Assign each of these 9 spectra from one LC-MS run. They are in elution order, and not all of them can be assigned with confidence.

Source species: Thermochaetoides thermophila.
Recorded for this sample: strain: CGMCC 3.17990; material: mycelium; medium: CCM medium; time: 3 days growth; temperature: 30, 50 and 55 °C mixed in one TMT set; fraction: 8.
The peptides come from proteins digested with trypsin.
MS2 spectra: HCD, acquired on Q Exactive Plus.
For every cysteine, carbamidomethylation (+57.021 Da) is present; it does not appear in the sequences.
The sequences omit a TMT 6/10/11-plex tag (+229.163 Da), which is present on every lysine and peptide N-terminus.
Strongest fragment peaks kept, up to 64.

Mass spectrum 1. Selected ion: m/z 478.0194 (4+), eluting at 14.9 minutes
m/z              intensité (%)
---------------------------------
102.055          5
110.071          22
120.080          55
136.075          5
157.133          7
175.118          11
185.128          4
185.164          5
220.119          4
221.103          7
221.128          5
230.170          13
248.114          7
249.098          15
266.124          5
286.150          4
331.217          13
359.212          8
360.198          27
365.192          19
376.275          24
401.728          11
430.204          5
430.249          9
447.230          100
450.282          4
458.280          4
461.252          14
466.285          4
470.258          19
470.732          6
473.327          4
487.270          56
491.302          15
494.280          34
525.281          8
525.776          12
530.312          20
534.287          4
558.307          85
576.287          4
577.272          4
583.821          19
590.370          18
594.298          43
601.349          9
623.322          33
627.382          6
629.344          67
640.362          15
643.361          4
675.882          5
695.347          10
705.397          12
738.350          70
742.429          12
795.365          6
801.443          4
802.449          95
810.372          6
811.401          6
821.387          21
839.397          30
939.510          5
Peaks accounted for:
m/z 376.275: y1
m/z 491.302: y2
m/z 590.370: y3
m/z 705.397: y4
m/z 802.449: y5
m/z 401.728: y5^2
m/z 939.510: y6
m/z 470.258: y6^2
m/z 534.287: y7^2
m/z 583.821: y8^2
m/z 640.362: y9^2
m/z 675.882: y10^2
m/z 359.212: b1
m/z 430.249: b2
m/z 487.270: b3
m/z 558.307: b4
m/z 629.344: b5
m/z 742.429: b6
m/z 461.252: y6-18^2
m/z 525.281: y7-18^2
m/z 525.776: y7-17^2
m/z 331.217: a1
m/z 530.312: a4
m/z 601.349: a5
m/z 157.133: internal AL-28
m/z 185.128: internal AL
m/z 266.124: internal QH
m/z 365.192: internal VQH
m/z 102.055: imm(E)
m/z 110.071: imm(H)
m/z 230.170: tag ion
First choice: EAGAALVQHPDVDK as its M+1 isotope
Confidence: 99%
Not ruled out: none in contention

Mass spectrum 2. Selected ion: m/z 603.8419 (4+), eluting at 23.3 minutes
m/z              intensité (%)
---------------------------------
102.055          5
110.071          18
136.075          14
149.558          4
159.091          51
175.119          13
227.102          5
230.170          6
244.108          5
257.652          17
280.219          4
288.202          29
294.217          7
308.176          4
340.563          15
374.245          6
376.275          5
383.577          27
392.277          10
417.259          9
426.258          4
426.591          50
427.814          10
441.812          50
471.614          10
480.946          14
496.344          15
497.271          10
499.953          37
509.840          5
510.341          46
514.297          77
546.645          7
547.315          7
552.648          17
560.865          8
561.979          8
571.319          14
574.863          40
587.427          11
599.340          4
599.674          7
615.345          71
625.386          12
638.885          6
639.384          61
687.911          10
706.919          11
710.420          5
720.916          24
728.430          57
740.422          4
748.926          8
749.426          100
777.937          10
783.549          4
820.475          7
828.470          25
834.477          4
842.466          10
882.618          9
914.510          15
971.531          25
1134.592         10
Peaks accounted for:
m/z 175.119: y1
m/z 288.202: y2
m/z 514.297: y4
m/z 257.652: y4^2
m/z 615.345: y5
m/z 308.176: y5^2
m/z 728.430: y6
m/z 914.510: y7
m/z 971.531: y8
m/z 1134.592: y9
m/z 587.427: b1
m/z 294.217: b1^2
m/z 783.549: b3
m/z 392.277: b3^2
m/z 882.618: b4
m/z 441.812: b4^2
m/z 510.341: b5^2
m/z 340.563: b5^3
m/z 574.863: b6^2
m/z 383.577: b6^3
m/z 639.384: b7^2
m/z 426.591: b7^3
m/z 720.916: b8^2
m/z 480.946: b8^3
m/z 749.426: b9^2
m/z 499.953: b9^3
m/z 842.466: b10^2
m/z 561.979: b10^3
m/z 599.674: b11^3
m/z 497.271: y4-17
m/z 710.420: y6-18
m/z 740.422: b9-18^2
m/z 599.340: p-17^4
m/z 227.102: internal PE
m/z 244.108: internal GW
m/z 102.055: imm(E)
m/z 110.071: imm(H)
m/z 136.075: imm(Y)
m/z 159.091: imm(W)
m/z 230.170: tag ion
First choice: KPVVHEEYGWLTPELR as its M+1 isotope
Confidence: 99%
Not ruled out: none in contention

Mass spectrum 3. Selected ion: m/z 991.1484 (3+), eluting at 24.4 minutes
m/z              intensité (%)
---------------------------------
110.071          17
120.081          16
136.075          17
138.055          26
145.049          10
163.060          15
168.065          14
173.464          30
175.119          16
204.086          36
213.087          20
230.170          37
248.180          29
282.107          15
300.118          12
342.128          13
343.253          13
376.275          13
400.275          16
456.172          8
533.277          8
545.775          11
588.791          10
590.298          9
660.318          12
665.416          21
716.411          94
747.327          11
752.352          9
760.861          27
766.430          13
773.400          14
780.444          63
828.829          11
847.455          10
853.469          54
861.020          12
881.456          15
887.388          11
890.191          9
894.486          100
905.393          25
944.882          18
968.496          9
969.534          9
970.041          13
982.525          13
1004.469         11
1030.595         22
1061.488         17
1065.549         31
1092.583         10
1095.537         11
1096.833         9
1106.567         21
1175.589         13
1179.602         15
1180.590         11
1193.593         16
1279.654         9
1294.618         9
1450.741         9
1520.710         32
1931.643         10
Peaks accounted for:
m/z 175.119: y1
m/z 716.411: y6
m/z 853.469: y7
m/z 968.496: y8
m/z 1065.549: y9
m/z 533.277: y9^2
m/z 1179.602: y10
m/z 590.298: y10^2
m/z 1294.618: y11
m/z 1520.710: y13
m/z 760.861: y13^2
m/z 343.253: b1
m/z 400.275: b2
m/z 665.416: b5
m/z 780.444: b6
m/z 894.486: b7
m/z 1106.567: b9
m/z 1193.593: b10
m/z 1450.741: b13
m/z 752.352: y13-17^2
m/z 1175.589: b10-18
m/z 213.087: internal PD
m/z 282.107: internal PDS-18
m/z 300.118: internal PDS
m/z 342.128: internal PED
m/z 456.172: internal PEDN
m/z 110.071: imm(H)
m/z 230.170: tag ion
First choice: LGPPADNPDSLGSPEDNPDHPMSLLR as its M+1 isotope
Confidence: 99%
Not ruled out: none in contention

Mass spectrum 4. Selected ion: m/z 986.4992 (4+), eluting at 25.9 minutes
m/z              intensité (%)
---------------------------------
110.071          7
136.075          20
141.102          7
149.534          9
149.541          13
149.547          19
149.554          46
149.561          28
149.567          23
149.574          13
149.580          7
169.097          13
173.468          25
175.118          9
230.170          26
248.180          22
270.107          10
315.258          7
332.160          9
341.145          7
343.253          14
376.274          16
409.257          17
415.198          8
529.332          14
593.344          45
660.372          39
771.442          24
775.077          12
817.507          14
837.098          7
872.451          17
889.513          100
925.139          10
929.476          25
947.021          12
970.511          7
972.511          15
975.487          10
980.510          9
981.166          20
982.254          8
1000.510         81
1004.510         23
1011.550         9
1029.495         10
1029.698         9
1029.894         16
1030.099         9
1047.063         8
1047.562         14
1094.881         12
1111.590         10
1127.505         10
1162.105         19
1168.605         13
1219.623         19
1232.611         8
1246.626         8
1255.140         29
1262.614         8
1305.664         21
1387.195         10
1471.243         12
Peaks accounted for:
m/z 175.118: y1
m/z 817.507: y5
m/z 409.257: y5^2
m/z 889.513: y11^2
m/z 593.344: y11^3
m/z 947.021: y12^2
m/z 1011.550: y13^2
m/z 1047.063: y14^2
m/z 1111.590: y15^2
m/z 1162.105: y16^2
m/z 775.077: y16^3
m/z 1219.623: y17^2
m/z 1255.140: y18^2
m/z 837.098: y18^3
m/z 1305.664: y19^2
m/z 1387.195: y20^2
m/z 925.139: y20^3
m/z 1471.243: y22^2
m/z 981.166: y22^3
m/z 343.253: b1
m/z 529.332: b2
m/z 660.372: b3
m/z 872.451: b5
m/z 929.476: b6
m/z 1000.510: b7
m/z 1168.605: b9
m/z 1246.626: y18-17^2
m/z 315.258: a1
m/z 972.511: a7
m/z 141.102: internal AP-28
m/z 169.097: internal AP
m/z 270.107: internal PDG
m/z 332.160: internal PAY
m/z 341.145: internal PDGA
m/z 136.075: imm(Y)
m/z 230.170: tag ion
m/z 1047.562: y14^2 13C
First choice: IWMPDGAPAYTADTEAEDPKVYEDEGVKR as its M+2 isotope
Confidence: 99%
Not ruled out: none in contention

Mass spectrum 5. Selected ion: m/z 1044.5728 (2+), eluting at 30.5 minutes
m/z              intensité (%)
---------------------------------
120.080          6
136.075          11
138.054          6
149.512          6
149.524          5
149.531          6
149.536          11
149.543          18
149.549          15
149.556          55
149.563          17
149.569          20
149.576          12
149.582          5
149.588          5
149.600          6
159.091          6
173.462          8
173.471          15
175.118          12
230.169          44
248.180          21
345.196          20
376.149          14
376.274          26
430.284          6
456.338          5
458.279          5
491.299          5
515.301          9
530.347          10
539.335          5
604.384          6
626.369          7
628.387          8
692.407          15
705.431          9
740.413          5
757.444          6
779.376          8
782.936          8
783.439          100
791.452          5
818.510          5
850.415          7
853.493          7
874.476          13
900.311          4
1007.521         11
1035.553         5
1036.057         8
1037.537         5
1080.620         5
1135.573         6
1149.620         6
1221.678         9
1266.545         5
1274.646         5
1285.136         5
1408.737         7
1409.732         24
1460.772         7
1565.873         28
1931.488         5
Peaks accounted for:
m/z 376.274: y1
m/z 539.335: y2
m/z 626.369: y3
m/z 740.413: y4
m/z 853.493: y5
m/z 1080.620: y7
m/z 345.196: b1
m/z 458.279: b2
m/z 515.301: b3
m/z 628.387: b4
m/z 791.452: b5
m/z 1007.521: b7
m/z 1135.573: b8
m/z 874.476: b6-18
m/z 430.284: a2
m/z 1035.553: p-17^2
m/z 136.075: imm(Y)
m/z 230.169: tag ion
m/z 1036.057: p-17^2 13C
First choice: DLGIYTDQVLNSYK as its M+1 isotope
Confidence: 99%
Not ruled out: none in contention

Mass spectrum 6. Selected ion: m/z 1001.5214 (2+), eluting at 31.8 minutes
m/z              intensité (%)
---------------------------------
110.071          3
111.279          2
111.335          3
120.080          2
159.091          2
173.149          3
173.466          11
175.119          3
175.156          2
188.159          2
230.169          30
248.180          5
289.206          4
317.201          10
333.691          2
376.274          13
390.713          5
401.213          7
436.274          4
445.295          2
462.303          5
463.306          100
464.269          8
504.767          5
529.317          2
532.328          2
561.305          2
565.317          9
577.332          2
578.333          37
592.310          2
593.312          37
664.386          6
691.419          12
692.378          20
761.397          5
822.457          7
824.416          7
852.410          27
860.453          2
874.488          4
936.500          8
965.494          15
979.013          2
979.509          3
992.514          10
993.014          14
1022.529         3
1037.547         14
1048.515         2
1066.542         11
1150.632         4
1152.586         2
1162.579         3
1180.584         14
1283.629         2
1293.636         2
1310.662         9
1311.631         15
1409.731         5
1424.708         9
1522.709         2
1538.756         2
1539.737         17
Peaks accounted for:
m/z 376.274: y1
m/z 463.306: y2
m/z 578.333: y3
m/z 691.419: y4
m/z 822.457: y5
m/z 936.500: y6
m/z 1037.547: y7
m/z 1150.632: y8
m/z 1310.662: y9
m/z 1409.731: y10
m/z 317.201: b1
m/z 464.269: b2
m/z 593.312: b3
m/z 692.378: b4
m/z 852.410: b5
m/z 965.494: b6
m/z 1066.542: b7
m/z 1180.584: b8
m/z 1311.631: b9
m/z 1424.708: b10
m/z 1539.737: b11
m/z 445.295: y2-18
m/z 561.305: y3-17
m/z 1162.579: b8-18
m/z 1522.709: b11-17
m/z 289.206: a1
m/z 436.274: a2
m/z 565.317: a3
m/z 664.386: a4
m/z 824.416: a5
m/z 1152.586: a8
m/z 1283.629: a9
m/z 992.514: p-18^2
m/z 993.014: p-17^2
m/z 120.080: imm(F)
m/z 230.169: tag ion
First choice: SFEVCITNMLN(+0.98)SK
Confidence: 99%
Not ruled out: none in contention

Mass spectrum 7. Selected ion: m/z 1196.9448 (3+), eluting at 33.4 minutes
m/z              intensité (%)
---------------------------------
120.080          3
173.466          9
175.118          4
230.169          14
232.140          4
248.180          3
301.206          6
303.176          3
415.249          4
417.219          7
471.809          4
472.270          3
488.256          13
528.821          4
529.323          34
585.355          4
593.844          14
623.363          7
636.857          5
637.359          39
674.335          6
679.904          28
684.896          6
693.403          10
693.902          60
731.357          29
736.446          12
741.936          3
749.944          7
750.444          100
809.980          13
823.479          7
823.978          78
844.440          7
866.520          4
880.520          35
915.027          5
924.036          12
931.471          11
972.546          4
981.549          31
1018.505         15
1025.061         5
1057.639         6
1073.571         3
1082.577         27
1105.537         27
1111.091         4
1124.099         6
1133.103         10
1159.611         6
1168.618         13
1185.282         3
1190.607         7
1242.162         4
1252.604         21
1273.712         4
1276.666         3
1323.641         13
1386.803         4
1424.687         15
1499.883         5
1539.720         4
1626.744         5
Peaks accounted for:
m/z 175.118: y1
m/z 232.140: y2
m/z 303.176: y3
m/z 417.219: y4
m/z 488.256: y5
m/z 674.335: y6
m/z 731.357: y7
m/z 844.440: y8
m/z 931.471: y9
m/z 1018.505: y10
m/z 1105.537: y11
m/z 1252.604: y12
m/z 1323.641: y13
m/z 1424.687: y14
m/z 1539.720: y15
m/z 1626.744: y16
m/z 301.206: b1
m/z 415.249: b2
m/z 472.270: b3
m/z 585.355: b4
m/z 471.809: b5^2
m/z 1057.639: b6
m/z 529.323: b6^2
m/z 593.844: b7^2
m/z 1273.712: b8
m/z 637.359: b8^2
m/z 1386.803: b9
m/z 693.902: b9^2
m/z 1499.883: b10
m/z 750.444: b10^2
m/z 823.978: b11^2
m/z 880.520: b12^2
m/z 924.036: b13^2
m/z 981.549: b14^2
m/z 1025.061: b15^2
m/z 1082.577: b16^2
m/z 1133.103: b17^2
m/z 1168.618: b18^2
m/z 1242.162: b19^2
m/z 684.896: b9-18^2
m/z 741.936: b10-17^2
m/z 915.027: b13-18^2
m/z 972.546: b14-18^2
m/z 1073.571: b16-18^2
m/z 1124.099: b17-18^2
m/z 1159.611: b18-18^2
m/z 1276.666: b20-18^2
m/z 1190.607: p-18^3
m/z 120.080: imm(F)
m/z 230.169: tag ion
First choice: ANGIKDESILFLSDSDTAFSSSIGWANAGR as its M+1 isotope
Confidence: 99%
Not ruled out: none in contention

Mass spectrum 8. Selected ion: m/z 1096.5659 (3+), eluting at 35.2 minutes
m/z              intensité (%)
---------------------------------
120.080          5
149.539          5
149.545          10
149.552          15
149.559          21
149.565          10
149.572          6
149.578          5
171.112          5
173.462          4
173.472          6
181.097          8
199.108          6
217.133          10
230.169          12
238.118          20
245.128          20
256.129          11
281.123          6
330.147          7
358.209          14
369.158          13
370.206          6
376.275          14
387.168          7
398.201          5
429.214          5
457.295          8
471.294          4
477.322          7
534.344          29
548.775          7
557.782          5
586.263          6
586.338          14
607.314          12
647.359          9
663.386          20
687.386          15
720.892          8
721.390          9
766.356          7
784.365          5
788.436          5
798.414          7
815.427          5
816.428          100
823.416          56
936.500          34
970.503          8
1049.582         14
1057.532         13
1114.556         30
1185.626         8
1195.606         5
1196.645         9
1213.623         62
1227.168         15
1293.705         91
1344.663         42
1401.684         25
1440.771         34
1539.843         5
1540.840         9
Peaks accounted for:
m/z 376.275: y1
m/z 477.322: y2
m/z 534.344: y3
m/z 663.386: y4
m/z 823.416: y5
m/z 936.500: y6
m/z 1049.582: y7
m/z 1196.645: y8
m/z 1293.705: y9
m/z 647.359: y9^2
m/z 1440.771: y10
m/z 720.892: y10^2
m/z 1539.843: y11
m/z 457.295: b2
m/z 586.338: b3
m/z 687.386: b4
m/z 816.428: b5
m/z 970.503: b7
m/z 1057.532: b8
m/z 1114.556: b9
m/z 1213.623: b10
m/z 1344.663: b11
m/z 1401.684: b12
m/z 798.414: b5-18
m/z 1195.606: b10-18
m/z 788.436: a5
m/z 1185.626: a10
m/z 171.112: internal PT-28
m/z 181.097: internal PT-18
m/z 199.108: internal PT
m/z 217.133: internal FP-28
m/z 238.118: internal GPT-18
m/z 245.128: internal FP
m/z 256.129: internal GPT
m/z 358.209: internal PFL
m/z 387.168: internal MGPT
m/z 398.201: internal PGSGV
m/z 471.294: internal PFLI
m/z 120.080: imm(F)
m/z 230.169: tag ion
m/z 721.390: y10^2 13C
m/z 1540.840: y11 13C
First choice: QVETEPGSGVMGPTM(+15.99)VFPFLICEGTK as its M+2 isotope
Confidence: 90%
Not ruled out: none in contention

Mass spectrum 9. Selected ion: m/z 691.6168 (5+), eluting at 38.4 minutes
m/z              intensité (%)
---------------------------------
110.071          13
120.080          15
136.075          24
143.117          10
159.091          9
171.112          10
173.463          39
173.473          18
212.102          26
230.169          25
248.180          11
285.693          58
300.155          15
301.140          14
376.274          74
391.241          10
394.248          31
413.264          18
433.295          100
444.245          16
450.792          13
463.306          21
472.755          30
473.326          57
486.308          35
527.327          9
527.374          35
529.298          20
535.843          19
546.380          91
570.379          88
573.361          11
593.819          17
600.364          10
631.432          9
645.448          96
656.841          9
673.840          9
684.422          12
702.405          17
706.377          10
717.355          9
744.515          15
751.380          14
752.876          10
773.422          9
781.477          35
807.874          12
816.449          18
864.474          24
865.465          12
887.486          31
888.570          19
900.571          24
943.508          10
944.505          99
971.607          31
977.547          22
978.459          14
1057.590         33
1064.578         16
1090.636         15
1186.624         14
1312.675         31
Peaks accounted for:
m/z 376.274: y1
m/z 473.326: y2
m/z 570.379: y3
m/z 285.693: y3^2
m/z 684.422: y4
m/z 781.477: y5
m/z 391.241: y5^2
m/z 527.374: b3
m/z 900.571: b6
m/z 971.607: b7
m/z 300.155: internal AVE
m/z 751.380: internal YN(+0.98)KD
m/z 136.075: imm(Y)
m/z 230.169: tag ion
First choice: LIAYPIAVEALSLIYN(+0.98)KDLLPNPPK
Confidence: 55%
Not ruled out: LIAYPIAVEALSLIYNKDLLPNPPK as its M+1 isotope (35%)